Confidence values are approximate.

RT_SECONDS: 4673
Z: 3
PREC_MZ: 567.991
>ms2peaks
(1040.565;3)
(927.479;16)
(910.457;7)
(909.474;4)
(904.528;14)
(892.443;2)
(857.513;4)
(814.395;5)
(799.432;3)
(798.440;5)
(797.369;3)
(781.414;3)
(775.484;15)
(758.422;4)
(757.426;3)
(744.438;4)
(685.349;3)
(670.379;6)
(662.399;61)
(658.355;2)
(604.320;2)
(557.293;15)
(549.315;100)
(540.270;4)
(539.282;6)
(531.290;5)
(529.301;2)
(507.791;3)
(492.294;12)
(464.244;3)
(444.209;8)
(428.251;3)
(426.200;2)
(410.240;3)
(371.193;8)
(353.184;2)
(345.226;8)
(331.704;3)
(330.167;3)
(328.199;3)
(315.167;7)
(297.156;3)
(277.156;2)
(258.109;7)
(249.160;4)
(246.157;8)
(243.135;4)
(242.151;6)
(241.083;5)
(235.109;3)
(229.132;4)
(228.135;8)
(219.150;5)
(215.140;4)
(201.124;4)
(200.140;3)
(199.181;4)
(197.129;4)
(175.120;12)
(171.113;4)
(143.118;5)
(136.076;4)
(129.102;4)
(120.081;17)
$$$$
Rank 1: INSLELQEILGFVAR
Posterior probability: 0.99
Competing matches: n/a
Formula: C77H128N20O23 | Bonds covered: 13 of 14 | From protein: DNA ligase (ligA, Q7MBH2) | Position in protein: 291-305 | Taxon: Photorhabdus laumondii
Peaks accounted for: 120.081 -> immonium F; 143.118 -> internal LG-28; 171.113 -> internal LG; 175.120 -> y1; 200.140 -> a2; 201.124 -> internal SL; 215.140 -> internal LE-28; 228.135 -> b2; 229.132 -> y2-17; 242.151 -> internal LQ; 243.135 -> internal LE; 246.157 -> y2; 258.109 -> internal QE; 297.156 -> b3-18; 315.167 -> b3; 328.199 -> y3-17; 330.167 -> internal SLE; 331.704 -> y6^2+; 345.226 -> y3; 353.184 -> internal ELQ-18; 371.193 -> internal ELQ; 410.240 -> b4-18; 428.251 -> b4; 444.209 -> internal NSLE; 492.294 -> y4; 507.791 -> y9-18^2+; 529.301 -> a5; 539.282 -> b5-18; 540.270 -> b5-17; 549.315 -> y5; 557.293 -> b5; 662.399 -> y6; 670.379 -> b6; 775.484 -> y7; 781.414 -> b7-17; 798.440 -> b7; 799.432 -> b7 iso1; 904.528 -> y8; 909.474 -> b8-18; 910.457 -> b8-17; 927.479 -> b8; 1040.565 -> b9

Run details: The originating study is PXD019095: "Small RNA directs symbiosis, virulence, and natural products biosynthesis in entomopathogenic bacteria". Source species: Photorhabdus laumondii. The study examines how the Hfq-dependent small RNA ArcZ controls specialized metabolite production in entomopathogenic bacteria by base-pairing with the mRNA of the repressor HexA. Label-free proteomics of bacterial cell pellets was used alongside transcriptomics to describe the regulon. Proteolytic enzyme: trypsin. The instrument in this experiment was Q Exactive.